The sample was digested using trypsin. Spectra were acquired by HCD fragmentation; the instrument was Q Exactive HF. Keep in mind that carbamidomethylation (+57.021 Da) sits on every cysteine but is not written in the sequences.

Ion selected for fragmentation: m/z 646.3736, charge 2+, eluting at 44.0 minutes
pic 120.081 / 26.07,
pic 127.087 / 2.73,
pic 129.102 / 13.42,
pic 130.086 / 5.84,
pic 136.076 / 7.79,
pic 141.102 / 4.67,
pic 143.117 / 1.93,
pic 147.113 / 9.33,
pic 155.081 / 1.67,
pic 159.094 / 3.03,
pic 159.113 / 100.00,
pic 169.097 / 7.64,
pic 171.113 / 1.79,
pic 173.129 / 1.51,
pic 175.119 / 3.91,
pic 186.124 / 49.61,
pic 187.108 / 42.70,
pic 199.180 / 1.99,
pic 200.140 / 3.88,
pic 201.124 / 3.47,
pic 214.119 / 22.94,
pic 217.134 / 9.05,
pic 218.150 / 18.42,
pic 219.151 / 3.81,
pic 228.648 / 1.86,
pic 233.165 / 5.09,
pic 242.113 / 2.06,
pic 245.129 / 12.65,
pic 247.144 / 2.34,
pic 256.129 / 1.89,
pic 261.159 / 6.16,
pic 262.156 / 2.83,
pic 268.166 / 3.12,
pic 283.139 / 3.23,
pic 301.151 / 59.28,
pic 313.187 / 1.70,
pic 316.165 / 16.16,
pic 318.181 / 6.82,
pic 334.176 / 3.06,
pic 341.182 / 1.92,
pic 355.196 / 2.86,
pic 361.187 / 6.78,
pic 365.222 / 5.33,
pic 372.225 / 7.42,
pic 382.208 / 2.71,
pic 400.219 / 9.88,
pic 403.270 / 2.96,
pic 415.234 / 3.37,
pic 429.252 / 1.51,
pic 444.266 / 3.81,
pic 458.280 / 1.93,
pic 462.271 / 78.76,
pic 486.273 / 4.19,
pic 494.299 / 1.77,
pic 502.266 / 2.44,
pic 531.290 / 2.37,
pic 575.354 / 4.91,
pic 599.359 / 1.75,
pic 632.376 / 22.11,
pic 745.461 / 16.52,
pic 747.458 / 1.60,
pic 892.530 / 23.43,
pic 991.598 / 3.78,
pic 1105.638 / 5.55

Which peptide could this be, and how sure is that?
SVNVFLGLPFAK, firm, 99%

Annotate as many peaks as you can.
147.113 -> y1, 218.150 -> y2, 365.222 -> y3, 462.271 -> y4, 575.354 -> y5, 632.376 -> y6, 745.461 -> y7, 892.530 -> y8, 991.598 -> y9, 1105.638 -> y10, 187.108 -> b2, 301.151 -> b3, 400.219 -> b4, 129.102 -> y1-H2O, 130.086 -> y1-NH3, 200.140 -> y2-H2O, 201.124 -> y2-NH3, 169.097 -> b2-H2O, 283.139 -> b3-H2O, 382.208 -> b4-H2O, 159.113 -> a2, 372.225 -> a4, 143.117 -> internal LG-CO, 171.113 -> internal LG, 186.124 -> internal VN-CO, 214.119 -> internal VN, 217.134 -> internal PF-CO, 219.151 -> internal VF-CO, 233.165 -> internal FL-CO, 245.129 -> internal PF, 247.144 -> internal VF, 261.159 -> internal FL, 268.166 -> internal GLP, 313.187 -> internal VNV, 316.165 -> internal PFA, 318.181 -> internal FLG, 361.187 -> internal NVF, 415.234 -> internal GLPF, 429.252 -> internal LPFA, 120.081 -> Imm-F

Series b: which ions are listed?
b2, b3 and b4.

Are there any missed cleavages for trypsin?
Zero missed sites.

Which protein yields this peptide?
Carboxylic ester hydrolase (CES1L1, A0A8V0YB34), residues 52 to 63 (not unique: other genes encoding it, 2).